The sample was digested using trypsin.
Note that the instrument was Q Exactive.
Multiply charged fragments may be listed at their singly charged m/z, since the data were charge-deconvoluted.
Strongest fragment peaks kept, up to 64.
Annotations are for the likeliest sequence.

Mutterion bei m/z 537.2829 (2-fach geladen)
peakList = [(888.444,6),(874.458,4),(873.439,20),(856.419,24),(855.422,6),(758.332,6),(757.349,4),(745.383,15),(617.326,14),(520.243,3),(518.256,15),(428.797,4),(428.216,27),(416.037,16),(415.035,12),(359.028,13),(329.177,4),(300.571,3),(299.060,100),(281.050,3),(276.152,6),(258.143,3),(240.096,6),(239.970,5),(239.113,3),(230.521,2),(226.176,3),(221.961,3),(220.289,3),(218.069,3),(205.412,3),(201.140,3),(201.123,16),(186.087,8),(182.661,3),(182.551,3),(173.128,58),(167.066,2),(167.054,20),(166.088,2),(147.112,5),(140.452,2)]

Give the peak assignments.
y1	147.11
y2	276.15
y4	518.26
y5	617.33
y6	745.38
y7	873.44
b2	201.12
b3	329.18
y2-H2O	258.14
y7-H2O	855.42
y7-NH3	856.42
y7-H2O^2	428.22
a2	173.13

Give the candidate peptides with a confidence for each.
1) TVQQVNQEK (0.99)

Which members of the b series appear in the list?
b2 and b3.

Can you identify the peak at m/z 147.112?
m/z: 147.112 | Ion: y1 | Description: the last residue (K), charge 1+

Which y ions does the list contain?
y1, y2, y4, y5, y6 and y7.

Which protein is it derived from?
DNA repair protein RAD50 (RAD50, Q92878), residues 824 to 832.